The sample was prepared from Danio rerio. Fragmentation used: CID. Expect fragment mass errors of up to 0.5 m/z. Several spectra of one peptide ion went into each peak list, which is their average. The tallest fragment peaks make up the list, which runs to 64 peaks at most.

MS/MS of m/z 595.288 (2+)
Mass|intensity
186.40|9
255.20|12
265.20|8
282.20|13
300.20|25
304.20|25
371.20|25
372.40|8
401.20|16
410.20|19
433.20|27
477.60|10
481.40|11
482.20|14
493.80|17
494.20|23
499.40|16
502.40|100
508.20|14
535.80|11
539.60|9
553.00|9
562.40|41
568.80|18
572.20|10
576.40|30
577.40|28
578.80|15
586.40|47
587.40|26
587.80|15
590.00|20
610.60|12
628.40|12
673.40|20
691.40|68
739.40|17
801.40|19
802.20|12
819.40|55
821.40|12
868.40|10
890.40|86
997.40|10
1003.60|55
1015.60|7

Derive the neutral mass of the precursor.
The value is 1188.561 Da, the product of (m/z − 1.00728) and 2.

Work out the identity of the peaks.
304.20 → y2 +ER
433.20 → y3 +E
562.40 → y4 +E
691.40 → y5 +E
819.40 → y6 +Q
410.20 → y6^2
890.40 → y7 +A
1003.60 → y8 +L
502.40 → y8^2
300.20 → b3 +SVL
371.20 → b4 +A
499.40 → b5 +Q
628.40 → b6 +E
1015.60 → b9 +EEE
673.40 → y5-18
801.40 → y6-18
282.20 → b3-18
481.40 → b5-18
739.40 → b7-18
868.40 → b8-18
997.40 → b9-18
586.40 → prec-18^2
372.40 → b4 isotope

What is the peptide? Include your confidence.
SVLAQEEEER
Assignment confidence: 99%

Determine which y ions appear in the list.
y2, y3, y4, y5, y6, y7 and y8.